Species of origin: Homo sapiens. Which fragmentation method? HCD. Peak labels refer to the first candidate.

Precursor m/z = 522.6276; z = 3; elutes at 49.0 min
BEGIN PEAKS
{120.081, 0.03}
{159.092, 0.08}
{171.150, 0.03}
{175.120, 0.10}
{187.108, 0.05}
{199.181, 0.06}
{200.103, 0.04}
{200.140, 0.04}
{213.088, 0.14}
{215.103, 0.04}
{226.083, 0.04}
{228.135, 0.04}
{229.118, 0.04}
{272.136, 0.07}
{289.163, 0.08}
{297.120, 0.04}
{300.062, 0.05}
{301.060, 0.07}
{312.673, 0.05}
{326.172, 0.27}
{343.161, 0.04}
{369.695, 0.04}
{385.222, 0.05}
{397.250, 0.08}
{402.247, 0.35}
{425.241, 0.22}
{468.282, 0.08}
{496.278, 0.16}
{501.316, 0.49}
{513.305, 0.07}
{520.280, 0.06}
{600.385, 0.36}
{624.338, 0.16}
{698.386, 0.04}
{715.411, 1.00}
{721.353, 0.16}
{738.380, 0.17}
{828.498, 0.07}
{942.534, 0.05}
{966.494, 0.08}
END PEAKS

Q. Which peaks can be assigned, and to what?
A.
175.120: y1
289.163: y2
402.247: y3
501.316: y4
600.385: y5
715.411: y6
828.498: y7
942.534: y8
213.088: b2
326.172: b3
425.241: b4
496.278: b5
624.338: b6
738.380: b7
966.494: b9
272.136: y2-17
385.222: y3-17
698.386: y6-17
721.353: b7-17
468.282: a5
187.108: internal DV-28
200.103: internal AQ
200.140: internal NI-28
215.103: internal DV
228.135: internal NI
229.118: internal DL
343.161: internal NID

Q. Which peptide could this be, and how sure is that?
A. PDLVAQNIDVVLNR 99%

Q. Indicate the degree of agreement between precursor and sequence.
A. Calculated m/z 522.6264 implies an error of +2.3 ppm.

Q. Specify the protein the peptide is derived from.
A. Nuclear RNA export factor 1 (NXF1, Q9UBU9), residues 236 to 249.